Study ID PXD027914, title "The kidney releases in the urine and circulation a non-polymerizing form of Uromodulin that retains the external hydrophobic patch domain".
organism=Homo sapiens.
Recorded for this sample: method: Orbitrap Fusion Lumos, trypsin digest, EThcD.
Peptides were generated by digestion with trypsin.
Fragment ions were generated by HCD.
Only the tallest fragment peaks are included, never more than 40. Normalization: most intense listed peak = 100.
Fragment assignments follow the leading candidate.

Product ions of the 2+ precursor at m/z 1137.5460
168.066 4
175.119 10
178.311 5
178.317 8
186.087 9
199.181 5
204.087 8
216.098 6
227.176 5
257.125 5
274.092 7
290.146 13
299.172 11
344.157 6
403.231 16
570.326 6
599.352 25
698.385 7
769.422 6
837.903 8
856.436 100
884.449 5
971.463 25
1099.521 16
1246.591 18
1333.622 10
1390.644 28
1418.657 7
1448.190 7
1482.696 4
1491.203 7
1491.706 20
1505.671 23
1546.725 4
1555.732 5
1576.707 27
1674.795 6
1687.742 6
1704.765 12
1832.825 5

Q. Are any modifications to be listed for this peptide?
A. Yes, it has carbamidomethylation on C15.

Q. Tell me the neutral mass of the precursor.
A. Result 2273.077 Da; calc: (m/z − 1.00728) × 2.

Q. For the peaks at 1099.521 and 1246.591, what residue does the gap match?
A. The distance between the peaks is 147.070, which fits the residue mass of phenylalanine (F), 147.068.

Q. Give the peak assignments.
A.
y1	175.119
y2	290.146
y3	403.231
y5	599.352
y7	856.436
y8	971.463
y9	1099.521
y10	1246.591
y11	1333.622
y12	1390.644
y13	1505.671
y14	1576.707
y15	1704.765
y16	1832.825
b2	227.176
b5	570.326
b6	698.385
b7	769.422
b8	884.449
b13	1418.657
y15-17	1687.742
a2	199.181
SQ internal	216.098
QQ internal	257.125
SQQ internal	344.157

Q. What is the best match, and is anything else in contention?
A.
  LLSQQQADGSFQDPC[Carbamidomethyl]PVLDR (0.99)

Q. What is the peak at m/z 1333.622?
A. The peak at m/z 1333.622 is the ion y11, which here means the last 11 residues (SFQDPCPVLDR), charge 1+.